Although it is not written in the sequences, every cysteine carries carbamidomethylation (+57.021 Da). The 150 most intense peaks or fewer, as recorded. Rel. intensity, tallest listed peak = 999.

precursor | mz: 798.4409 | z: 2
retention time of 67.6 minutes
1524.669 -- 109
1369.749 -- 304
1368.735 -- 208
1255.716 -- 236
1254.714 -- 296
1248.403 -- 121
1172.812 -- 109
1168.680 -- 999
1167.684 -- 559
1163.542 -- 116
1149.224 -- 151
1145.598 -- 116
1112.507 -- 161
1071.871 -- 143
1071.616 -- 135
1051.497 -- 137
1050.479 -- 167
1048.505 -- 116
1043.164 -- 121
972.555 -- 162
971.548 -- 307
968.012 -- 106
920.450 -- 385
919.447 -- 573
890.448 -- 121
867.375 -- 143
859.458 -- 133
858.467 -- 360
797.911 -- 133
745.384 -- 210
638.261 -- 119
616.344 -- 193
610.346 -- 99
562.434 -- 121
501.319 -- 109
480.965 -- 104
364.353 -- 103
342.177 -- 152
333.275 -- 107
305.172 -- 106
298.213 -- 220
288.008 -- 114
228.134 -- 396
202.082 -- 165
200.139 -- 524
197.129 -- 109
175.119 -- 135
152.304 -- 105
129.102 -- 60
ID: NLNSPVLLEDNVLR
Match confidence: confident
Not ruled out: nothing close
Chemical formula: C69H118N20O23
Error: -0.4 ppm
Matched intensity: 42%
Protein: Phosphatidylinositol glycan anchor biosynthesis, class G (Pigg, D3Z3Y1)
Organism: Mus musculus
Neutral mass: 1594.867 Da
Annotation: 175.119 = y1, 501.319 = y4, 616.344 = y5, 745.384 = y6, 858.467 = y7, 971.548 = y8, 1167.684 = y10, 1254.714 = y11, 1368.735 = y12, 228.134 = b2, 342.177 = b3, 200.139 = a2, 972.555 = y8 isotope, 1255.716 = y11 isotope, 1369.749 = y12 isotope

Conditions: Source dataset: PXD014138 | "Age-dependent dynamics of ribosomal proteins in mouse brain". The sample was prepared from Mus musculus. The sample: strain: CD-1 IGS. Protease for the digest: trypsin. MS instrument: Orbitrap Fusion.